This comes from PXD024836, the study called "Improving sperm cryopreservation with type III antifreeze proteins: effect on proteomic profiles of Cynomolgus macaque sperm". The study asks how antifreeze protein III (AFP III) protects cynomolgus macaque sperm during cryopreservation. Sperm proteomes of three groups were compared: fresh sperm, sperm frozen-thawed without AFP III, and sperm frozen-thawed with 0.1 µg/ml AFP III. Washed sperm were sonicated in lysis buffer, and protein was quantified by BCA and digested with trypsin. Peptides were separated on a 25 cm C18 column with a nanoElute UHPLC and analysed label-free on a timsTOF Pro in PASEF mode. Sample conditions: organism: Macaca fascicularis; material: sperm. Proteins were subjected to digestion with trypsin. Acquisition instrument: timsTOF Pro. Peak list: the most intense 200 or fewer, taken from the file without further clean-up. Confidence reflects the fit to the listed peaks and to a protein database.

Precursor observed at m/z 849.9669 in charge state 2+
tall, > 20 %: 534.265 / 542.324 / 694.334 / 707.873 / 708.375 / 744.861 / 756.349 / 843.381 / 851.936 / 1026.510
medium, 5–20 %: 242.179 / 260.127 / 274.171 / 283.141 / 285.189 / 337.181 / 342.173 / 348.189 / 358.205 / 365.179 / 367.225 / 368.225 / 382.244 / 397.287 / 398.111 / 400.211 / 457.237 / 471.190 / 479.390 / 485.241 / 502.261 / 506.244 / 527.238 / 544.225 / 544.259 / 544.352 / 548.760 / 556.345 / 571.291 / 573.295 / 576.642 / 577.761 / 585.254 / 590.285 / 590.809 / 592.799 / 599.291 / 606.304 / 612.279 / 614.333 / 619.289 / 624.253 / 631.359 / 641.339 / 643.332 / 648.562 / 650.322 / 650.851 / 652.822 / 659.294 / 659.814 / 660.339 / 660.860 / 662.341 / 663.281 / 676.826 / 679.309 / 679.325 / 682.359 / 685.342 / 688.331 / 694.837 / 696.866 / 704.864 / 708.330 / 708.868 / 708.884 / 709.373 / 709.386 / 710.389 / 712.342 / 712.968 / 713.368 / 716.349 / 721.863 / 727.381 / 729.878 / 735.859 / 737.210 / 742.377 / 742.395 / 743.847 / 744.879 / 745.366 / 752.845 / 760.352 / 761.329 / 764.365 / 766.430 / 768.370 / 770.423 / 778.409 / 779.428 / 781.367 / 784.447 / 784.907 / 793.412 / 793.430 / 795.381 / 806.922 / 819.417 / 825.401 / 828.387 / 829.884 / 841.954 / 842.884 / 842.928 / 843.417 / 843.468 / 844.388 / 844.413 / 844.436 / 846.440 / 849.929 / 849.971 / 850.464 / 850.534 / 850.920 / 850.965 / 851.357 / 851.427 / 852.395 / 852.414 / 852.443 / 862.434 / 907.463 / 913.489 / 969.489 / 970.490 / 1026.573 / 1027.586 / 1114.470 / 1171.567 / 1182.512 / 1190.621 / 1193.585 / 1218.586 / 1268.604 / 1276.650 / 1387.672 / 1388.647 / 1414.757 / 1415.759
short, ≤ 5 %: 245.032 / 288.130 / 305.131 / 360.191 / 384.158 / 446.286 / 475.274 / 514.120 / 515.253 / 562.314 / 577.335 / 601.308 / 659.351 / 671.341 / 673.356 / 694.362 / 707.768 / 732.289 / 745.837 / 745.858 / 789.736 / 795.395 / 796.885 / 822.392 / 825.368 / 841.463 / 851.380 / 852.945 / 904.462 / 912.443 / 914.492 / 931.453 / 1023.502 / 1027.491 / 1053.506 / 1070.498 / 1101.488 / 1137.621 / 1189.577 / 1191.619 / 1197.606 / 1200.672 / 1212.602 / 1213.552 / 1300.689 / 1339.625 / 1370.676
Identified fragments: 542.324: y_5; 784.447: y_7; 913.489: y_8; 1026.573: y_9; 659.351: y_11++; 1414.757: y_12; 707.873: y_12++; 793.430: y_13++; 285.189: b_2; 382.244: b_3; 673.356: b_5; 766.430: y_7-H2O; 784.907: y_13-NH3++; 1026.510: b_8-H2O; 1027.491: b_8-NH3; 841.463: precursor-NH3++; 849.971: precursor++; 708.375: y_12++ isotope; 914.492: y_8 isotope; 1415.759: y_12 isotope
ID: LK(carb)PQYLEELPGQLK, 90%
Mods: carbamylation on K2
Monoisotopic mass: 1697.9352 Da
Explained intensity: 18%
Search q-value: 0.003
Precursor neutral mass: 1697.919 Da